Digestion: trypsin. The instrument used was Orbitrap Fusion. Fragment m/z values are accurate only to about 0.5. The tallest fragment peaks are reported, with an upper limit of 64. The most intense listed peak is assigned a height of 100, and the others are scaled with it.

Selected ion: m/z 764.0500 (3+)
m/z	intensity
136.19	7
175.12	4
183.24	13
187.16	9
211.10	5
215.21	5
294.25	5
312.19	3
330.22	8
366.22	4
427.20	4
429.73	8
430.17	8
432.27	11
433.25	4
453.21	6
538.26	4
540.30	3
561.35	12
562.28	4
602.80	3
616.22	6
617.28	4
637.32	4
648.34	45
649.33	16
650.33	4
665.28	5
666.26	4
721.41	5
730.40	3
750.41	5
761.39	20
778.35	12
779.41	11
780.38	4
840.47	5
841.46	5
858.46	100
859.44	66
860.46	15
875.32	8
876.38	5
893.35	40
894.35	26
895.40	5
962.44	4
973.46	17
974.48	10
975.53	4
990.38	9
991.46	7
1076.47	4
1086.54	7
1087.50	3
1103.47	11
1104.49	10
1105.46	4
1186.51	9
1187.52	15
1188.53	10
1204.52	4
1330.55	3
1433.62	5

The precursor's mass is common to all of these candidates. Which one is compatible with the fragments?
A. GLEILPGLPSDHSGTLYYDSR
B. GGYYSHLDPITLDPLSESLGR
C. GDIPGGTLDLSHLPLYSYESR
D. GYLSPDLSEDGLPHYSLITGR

Candidate B.

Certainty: 0.99
Peak annotations: 175.12 (y1); 432.27 (y4); 561.35 (y5); 648.34 (y6); 761.39 (y7); 858.46 (y8); 429.73 (y8^2); 973.46 (y9); 1086.54 (y10); 1187.52 (y11); 665.28 (b6); 778.35 (b7); 893.35 (b8); 990.38 (b9); 1103.47 (b10); 1204.52 (b11); 602.80 (b11^2); 840.47 (y8-H2O); 875.32 (b8-H2O); 1186.51 (b11-H2O); 962.44 (a9); 136.19 (Y immonium); 433.25 (y4 13C); 562.28 (y5 13C); 649.33 (y6 13C); 859.44 (y8 13C); 876.38 (b8-H2O 13C); 894.35 (b8 13C); 974.48 (y9 13C); 991.46 (b9 13C); 1087.50 (y10 13C); 1188.53 (y11 13C)